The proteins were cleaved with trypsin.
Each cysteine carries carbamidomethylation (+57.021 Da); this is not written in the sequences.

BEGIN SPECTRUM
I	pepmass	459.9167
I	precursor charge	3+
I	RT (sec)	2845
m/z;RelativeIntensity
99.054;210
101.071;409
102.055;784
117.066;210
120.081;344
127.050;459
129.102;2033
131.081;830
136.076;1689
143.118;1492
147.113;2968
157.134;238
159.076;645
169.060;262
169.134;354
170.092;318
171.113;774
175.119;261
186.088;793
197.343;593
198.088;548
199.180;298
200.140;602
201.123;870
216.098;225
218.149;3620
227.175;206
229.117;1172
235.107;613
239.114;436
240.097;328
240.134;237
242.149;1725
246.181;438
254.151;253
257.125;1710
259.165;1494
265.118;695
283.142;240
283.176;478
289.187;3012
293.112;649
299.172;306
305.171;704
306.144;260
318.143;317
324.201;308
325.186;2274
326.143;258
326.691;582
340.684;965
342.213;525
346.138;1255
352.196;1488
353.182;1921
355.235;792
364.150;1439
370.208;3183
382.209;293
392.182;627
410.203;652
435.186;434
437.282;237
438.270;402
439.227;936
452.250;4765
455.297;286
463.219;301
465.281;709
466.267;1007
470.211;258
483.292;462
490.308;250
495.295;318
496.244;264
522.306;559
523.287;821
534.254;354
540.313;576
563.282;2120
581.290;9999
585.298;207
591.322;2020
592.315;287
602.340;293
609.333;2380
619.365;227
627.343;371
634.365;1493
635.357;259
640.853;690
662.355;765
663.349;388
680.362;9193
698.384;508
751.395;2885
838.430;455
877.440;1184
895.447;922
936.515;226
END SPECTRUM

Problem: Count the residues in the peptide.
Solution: Number of residues: 14.

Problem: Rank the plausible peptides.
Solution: QGALLGSAVEYAAK (prob. 0.99)

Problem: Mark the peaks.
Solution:
y1 147.113
y2 218.149
y3 289.187
y4 452.250
y5 581.290
y6 680.362
y6++ 340.684
y7 751.395
y8 838.430
y9 895.447
b2 186.088
b3 257.125
b4 370.208
b5 483.292
b6 540.313
b7 627.343
b8 698.384
y1-H2O 129.102
y2-H2O 200.140
y2-NH3 201.123
y5-H2O 563.282
y6-H2O 662.355
y9-H2O 877.440
y9-H2O++ 439.227
b2-NH3 169.060
b3-H2O 239.114
b3-NH3 240.097
b4-H2O 352.196
b4-NH3 353.182
b5-H2O 465.281
b5-NH3 466.267
b6-H2O 522.306
b6-NH3 523.287
b7-H2O 609.333
a1 101.071
a4 342.213
a5 455.297
internal SA-CO 131.081
internal LG-CO 143.118
internal SA 159.076
internal LG 171.113
internal GSA-H2O 198.088
internal LL-CO 199.180
internal GSA 216.098
internal LL 227.175
internal VE 229.117
internal YA 235.107
internal GAL 242.149
internal EY-CO 265.118
internal EY 293.112
internal YAA 306.144
internal EYA-H2O 346.138
internal GALL 355.235
internal EYA 364.150
internal VEY 392.182
internal EYAA 435.186
internal AVEY 463.219
immonium E 102.055
immonium Y 136.076